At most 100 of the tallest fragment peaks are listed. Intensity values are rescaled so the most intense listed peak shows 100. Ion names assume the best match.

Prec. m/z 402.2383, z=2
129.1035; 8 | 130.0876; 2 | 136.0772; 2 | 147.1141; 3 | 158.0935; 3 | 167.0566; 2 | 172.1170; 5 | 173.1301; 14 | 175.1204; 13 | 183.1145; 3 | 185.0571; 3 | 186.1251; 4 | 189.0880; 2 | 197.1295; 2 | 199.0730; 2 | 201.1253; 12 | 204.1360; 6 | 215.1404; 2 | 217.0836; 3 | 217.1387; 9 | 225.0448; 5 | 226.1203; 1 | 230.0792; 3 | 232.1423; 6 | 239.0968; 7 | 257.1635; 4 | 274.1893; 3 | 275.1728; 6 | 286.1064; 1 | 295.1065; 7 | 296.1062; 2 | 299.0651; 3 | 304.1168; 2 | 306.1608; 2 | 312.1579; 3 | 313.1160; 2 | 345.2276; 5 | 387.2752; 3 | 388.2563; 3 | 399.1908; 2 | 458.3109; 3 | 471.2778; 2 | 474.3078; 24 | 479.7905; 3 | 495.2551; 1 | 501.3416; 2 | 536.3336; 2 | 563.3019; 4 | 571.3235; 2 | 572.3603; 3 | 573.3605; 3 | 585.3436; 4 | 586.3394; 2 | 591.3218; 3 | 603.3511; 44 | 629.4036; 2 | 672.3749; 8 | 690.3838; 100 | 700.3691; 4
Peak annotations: 175.1204 -> y1 +R, 274.1893 -> y2 +V, 387.2752 -> y3 +L, 474.3078 -> y4 +S, 603.3511 -> y5 +E, 690.3838 -> y6 +S, 201.1253 -> b2 +IS, 158.0935 -> y1-NH3, 257.1635 -> y2-NH3, 585.3436 -> y5-H2O, 672.3749 -> y6-H2O, 183.1145 -> b2-H2O, 312.1579 -> b3-H2O, 399.1908 -> b4-H2O, 173.1301 -> a2, 189.0880 -> int. SE-CO, 199.0730 -> int. SE-H2O, 217.0836 -> int. SE, 286.1064 -> int. SES-H2O, 304.1168 -> int. SES
Leading candidate: ISESLVR
Estimated probability: 99%
PTMs: none
Calculated monoisotopic mass: 802.4549 Da
Error: +8.9 ppm
Bonds covered: 6 of 6
Protein: E3 ubiquitin-protein ligase UBR4 (UBR4, Q5T4S7)
Measured neutral mass: 802.462 Da
Order not shown by the fragments: none

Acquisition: Species of origin: Homo sapiens. The protease here was trypsin. Ions fragmented via HCD.